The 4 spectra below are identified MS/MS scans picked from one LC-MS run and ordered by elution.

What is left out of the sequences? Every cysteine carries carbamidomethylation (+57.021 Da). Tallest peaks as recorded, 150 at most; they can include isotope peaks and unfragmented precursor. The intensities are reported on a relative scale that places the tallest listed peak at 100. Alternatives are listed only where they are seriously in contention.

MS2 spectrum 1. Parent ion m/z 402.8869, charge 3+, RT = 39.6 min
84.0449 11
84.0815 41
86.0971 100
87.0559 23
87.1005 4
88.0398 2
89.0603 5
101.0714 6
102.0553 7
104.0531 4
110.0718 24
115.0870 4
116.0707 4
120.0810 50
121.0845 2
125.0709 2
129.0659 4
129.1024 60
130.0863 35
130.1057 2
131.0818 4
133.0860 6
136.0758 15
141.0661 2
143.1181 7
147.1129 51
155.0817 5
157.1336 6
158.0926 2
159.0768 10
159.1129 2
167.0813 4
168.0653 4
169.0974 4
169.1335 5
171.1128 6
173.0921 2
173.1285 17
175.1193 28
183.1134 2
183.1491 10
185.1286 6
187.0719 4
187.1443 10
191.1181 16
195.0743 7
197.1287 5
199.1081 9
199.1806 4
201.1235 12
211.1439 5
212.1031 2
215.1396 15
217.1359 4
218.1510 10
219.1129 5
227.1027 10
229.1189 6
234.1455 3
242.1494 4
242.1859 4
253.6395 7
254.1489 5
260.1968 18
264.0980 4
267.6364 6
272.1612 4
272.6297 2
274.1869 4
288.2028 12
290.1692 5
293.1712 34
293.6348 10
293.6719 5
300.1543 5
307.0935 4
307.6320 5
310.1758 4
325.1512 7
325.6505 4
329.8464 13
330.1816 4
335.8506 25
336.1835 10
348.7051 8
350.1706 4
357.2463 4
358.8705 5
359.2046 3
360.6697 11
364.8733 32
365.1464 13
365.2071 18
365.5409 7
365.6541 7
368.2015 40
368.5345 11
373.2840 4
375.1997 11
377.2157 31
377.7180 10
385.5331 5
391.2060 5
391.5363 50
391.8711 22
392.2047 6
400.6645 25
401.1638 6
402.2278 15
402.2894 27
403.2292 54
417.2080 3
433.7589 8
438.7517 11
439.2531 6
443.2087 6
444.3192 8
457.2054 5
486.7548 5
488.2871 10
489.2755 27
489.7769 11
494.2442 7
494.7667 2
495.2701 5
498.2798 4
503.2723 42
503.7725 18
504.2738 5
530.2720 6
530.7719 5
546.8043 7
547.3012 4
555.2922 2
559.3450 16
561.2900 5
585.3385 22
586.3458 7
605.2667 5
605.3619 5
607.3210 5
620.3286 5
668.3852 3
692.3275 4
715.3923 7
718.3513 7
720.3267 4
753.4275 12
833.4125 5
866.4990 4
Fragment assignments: 147.11 y1, 260.20 y2, 373.28 y3, 187.14 y3^2+, 444.32 y4, 559.35 y5, 348.71 y6^2+, 753.43 y7, 377.22 y7^2+, 433.76 y8^2+, 498.28 y9^2+, 546.80 y10^2+, 364.87 y10^3+, 212.10 b2, 129.10 y1-H2O, 130.09 y1-NH3, 242.19 y2-H2O, 489.28 y9-H2O^2+, 195.07 b2-NH3, 87.06 a1, 300.15 internal EIG, 84.04 E-H2O immonium, 84.08 K-NH3 immonium, 86.10 L/I immonium, 88.04 D immonium, 102.06 E immonium, 110.07 H immonium, 87.10 L/I immonium isotope, 130.11 y1-H2O isotope, 365.21 y10^3+ isotope, 365.54 y10^3+ 2nd isotope, 377.72 y7^2+ isotope, 489.78 y9-H2O^2+ isotope, 547.30 y10^2+ isotope
Peptide call: NPEIGHDAILK
Conf.: 0.99
Alternatives: none
Modified residues: none
Theoretical neutral mass: 1205.6404 Da
Matched intensity: 37%
Bonds covered: 10 of 10
Precursor neutral mass: 1205.639 Da

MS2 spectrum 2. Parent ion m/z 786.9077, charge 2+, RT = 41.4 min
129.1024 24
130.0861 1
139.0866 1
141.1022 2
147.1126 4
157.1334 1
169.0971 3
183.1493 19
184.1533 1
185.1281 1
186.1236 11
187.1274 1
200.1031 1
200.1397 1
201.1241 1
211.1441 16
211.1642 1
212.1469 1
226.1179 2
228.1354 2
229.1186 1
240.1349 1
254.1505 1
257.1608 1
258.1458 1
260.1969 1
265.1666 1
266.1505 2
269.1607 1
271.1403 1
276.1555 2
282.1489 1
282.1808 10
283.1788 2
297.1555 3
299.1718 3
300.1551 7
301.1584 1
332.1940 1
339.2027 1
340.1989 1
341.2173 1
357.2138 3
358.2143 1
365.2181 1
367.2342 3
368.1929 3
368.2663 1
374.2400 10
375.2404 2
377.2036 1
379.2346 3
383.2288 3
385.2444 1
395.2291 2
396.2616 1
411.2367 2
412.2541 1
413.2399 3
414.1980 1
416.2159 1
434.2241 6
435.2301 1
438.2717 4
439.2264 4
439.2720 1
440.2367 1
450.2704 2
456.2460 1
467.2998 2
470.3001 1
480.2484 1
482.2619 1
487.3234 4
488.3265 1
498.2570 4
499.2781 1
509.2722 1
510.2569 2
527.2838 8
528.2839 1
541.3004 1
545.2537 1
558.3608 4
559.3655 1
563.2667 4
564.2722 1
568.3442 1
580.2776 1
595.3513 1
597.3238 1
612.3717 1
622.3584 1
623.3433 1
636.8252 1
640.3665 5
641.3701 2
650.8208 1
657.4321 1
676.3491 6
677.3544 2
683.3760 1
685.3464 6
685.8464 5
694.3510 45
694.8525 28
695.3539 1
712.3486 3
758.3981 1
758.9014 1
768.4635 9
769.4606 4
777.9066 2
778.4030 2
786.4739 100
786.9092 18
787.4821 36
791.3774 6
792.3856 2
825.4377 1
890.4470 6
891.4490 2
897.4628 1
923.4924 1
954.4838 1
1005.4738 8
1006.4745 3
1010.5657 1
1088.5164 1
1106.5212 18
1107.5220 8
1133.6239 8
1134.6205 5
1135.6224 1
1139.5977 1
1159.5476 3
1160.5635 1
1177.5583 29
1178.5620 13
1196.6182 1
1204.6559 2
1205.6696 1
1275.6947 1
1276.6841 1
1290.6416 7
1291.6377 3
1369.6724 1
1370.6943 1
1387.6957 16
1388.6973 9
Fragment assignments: 147.11 y1, 276.16 y2, 377.20 y3, 434.22 y4, 563.27 y5, 676.35 y6, 791.38 y7, 890.45 y8, 1005.47 y9, 1106.52 y10, 1177.56 y11, 1290.64 y12, 1387.70 y13, 694.35 y13^2+, 758.40 y14^2+, 186.12 b2, 283.18 b3, 396.26 b4, 467.30 b5, 568.34 b6, 683.38 b7, 897.46 b9, 1139.60 b11, 1196.62 b12, 129.10 y1-H2O, 130.09 y1-NH3, 258.15 y2-H2O, 416.22 y4-H2O, 545.25 y5-H2O, 1088.52 y10-H2O, 1159.55 y11-H2O, 580.28 y11-H2O^2+, 636.83 y12-H2O^2+, 1369.67 y13-H2O, 685.35 y13-H2O^2+, 169.10 b2-NH3, 265.17 b3-H2O, 266.15 b3-NH3, 379.23 b4-NH3, 450.27 b5-NH3, 440.24 b9-H2O^2+, 368.27 a4, 777.91 precursor-H2O^2+, 786.91 precursor^2+, 157.13 internal LA-CO, 183.15 internal PL-CO, 185.13 internal LA, 201.12 internal DI-CO, 211.14 internal PL, 229.12 internal DI, 282.18 internal PLA, 300.16 internal IEG, 383.23 internal PLAT, 498.26 internal PLATD, 597.32 internal PLATDV, 184.15 internal PL-CO isotope, 187.13 b2 isotope, 212.15 internal PL isotope, 301.16 internal IEG isotope, 435.23 y4 isotope, 564.27 y5 isotope, 677.35 y6 isotope, 685.85 y13-H2O^2+ isotope, 694.85 y13^2+ isotope, 695.35 y13^2+ 2nd isotope, 758.90 y14^2+ isotope, 778.40 precursor-H2O^2+ isotope, 792.39 y7 isotope, 891.45 y8 isotope, 1006.47 y9 isotope, 1107.52 y10 isotope, 1178.56 y11 isotope, 1291.64 y12 isotope, 1388.70 y13 isotope
Peptide call: GKPLATDVDIEGTEK
Conf.: 0.99
Alternatives: none
Modified residues: none
Theoretical neutral mass: 1571.8043 Da
Matched intensity: 59%
Bonds covered: 14 of 14
Precursor neutral mass: 1571.801 Da

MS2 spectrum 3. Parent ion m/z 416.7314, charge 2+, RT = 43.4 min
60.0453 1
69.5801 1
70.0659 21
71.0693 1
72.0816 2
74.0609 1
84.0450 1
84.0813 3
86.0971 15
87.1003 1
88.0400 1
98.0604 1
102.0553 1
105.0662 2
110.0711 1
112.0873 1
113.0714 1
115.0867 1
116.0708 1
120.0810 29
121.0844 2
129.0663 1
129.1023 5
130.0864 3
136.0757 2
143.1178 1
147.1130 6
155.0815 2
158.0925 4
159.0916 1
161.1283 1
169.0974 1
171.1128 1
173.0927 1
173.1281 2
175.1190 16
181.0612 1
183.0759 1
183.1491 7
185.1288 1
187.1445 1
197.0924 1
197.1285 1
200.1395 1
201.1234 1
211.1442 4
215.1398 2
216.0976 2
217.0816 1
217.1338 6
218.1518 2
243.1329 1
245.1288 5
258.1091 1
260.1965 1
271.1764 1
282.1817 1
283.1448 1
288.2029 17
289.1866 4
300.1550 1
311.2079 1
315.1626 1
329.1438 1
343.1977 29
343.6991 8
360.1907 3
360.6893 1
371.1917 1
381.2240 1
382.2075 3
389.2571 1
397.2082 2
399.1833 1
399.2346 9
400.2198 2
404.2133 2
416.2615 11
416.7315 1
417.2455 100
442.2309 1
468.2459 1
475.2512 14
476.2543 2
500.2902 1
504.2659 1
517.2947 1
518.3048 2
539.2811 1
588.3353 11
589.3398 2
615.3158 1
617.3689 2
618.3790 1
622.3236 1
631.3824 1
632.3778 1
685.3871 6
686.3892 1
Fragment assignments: 147.11 y1, 218.15 y2, 289.19 y3, 404.21 y4, 475.25 y5, 588.34 y6, 685.39 y7, 343.20 y7^2+, 245.13 b2, 615.32 b6, 129.10 y1-H2O, 130.09 y1-NH3, 200.14 y2-H2O, 201.12 y2-NH3, 271.18 y3-H2O, 217.13 a2, 416.73 precursor^2+, 183.15 internal PL-CO, 185.13 internal LA, 211.14 internal PL, 258.11 internal ADA, 282.18 internal PLA, 300.16 internal LAD, 329.14 internal ADAA, 371.19 internal LADA, 397.21 internal PLAD, 468.25 internal PLADA, 539.28 internal PLADAA, 70.07 P immonium, 84.08 K-NH3 immonium, 86.10 L/I immonium, 88.04 D immonium, 120.08 F immonium, 71.07 P immonium isotope, 87.10 L/I immonium isotope, 121.08 F immonium isotope, 343.70 y7^2+ isotope, 476.25 y5 isotope, 589.34 y6 isotope, 686.39 y7 isotope
Peptide call: FPLADAAK
Conf.: 0.99
Alternatives: none
Modified residues: none
Theoretical neutral mass: 831.4491 Da
Matched intensity: 49%
Bonds covered: 7 of 7
Precursor neutral mass: 831.448 Da

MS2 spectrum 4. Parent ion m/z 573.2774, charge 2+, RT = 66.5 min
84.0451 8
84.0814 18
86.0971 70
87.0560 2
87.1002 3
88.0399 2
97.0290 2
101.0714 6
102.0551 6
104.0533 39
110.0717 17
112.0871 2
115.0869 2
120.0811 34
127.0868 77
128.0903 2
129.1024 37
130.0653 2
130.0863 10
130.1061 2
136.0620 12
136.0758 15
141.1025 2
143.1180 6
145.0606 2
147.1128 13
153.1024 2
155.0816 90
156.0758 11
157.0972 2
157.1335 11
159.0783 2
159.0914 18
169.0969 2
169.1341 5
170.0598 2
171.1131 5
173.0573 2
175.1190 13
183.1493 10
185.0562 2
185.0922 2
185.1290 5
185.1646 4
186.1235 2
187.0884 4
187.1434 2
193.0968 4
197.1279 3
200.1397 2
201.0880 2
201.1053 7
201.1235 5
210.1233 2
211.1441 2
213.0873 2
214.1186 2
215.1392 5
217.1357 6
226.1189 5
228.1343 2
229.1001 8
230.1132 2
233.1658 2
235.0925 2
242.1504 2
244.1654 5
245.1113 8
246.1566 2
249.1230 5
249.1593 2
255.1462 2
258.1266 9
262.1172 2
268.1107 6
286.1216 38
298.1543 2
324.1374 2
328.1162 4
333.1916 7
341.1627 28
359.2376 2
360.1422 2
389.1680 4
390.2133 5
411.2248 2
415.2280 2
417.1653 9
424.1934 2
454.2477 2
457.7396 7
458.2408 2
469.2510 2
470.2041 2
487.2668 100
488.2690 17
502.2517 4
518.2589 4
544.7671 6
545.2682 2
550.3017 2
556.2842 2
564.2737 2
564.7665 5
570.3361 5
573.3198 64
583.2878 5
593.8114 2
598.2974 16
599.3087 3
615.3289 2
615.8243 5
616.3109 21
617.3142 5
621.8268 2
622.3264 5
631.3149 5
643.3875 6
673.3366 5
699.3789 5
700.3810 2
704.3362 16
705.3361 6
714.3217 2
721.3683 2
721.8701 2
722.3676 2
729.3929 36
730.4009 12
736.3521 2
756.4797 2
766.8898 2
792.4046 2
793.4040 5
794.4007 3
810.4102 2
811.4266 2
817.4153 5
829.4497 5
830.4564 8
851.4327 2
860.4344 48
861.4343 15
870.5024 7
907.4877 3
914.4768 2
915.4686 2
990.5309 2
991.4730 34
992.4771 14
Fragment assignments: 147.11 y1, 333.19 y2, 390.21 y3, 487.27 y4, 616.31 y5, 729.39 y6, 860.43 y7, 991.47 y8, 544.77 y9^2+, 155.08 b2, 286.12 b3, 417.17 b4, 129.10 y1-H2O, 130.09 y1-NH3, 598.30 y5-H2O, 268.11 b3-H2O, 127.09 a2, 258.13 a3, 389.17 a4, 564.27 precursor-H2O^2+, 564.77 precursor-NH3^2+, 201.11 internal PM-CO, 229.10 internal PM, 341.16 internal PGW, 360.14 internal PMM, 470.20 internal EPGW, 84.05 E-H2O immonium, 84.08 K-NH3 immonium, 86.10 L/I immonium, 102.06 E immonium, 104.05 M immonium, 159.09 W immonium, 87.10 L/I immonium isotope, 128.09 a2 isotope, 130.11 y1-H2O isotope, 488.27 y4 isotope, 545.27 y9^2+ isotope, 617.31 y5 isotope, 730.40 y6 isotope, 861.43 y7 isotope, 992.48 y8 isotope
Peptide call: GPMMIEPGWK
Conf.: 0.99
Alternatives: none
Modified residues: none
Theoretical neutral mass: 1144.5409 Da
Matched intensity: 62%
Bonds covered: 9 of 9
Precursor neutral mass: 1144.540 Da

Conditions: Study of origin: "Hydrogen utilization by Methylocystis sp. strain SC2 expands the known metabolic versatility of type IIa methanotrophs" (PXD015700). The sample originates from Methylocystis hydrogenophila. Recorded for this sample: strain: SC2; material: cells. Peptides were generated by digestion with trypsin. The mass spectrometer was Q Exactive.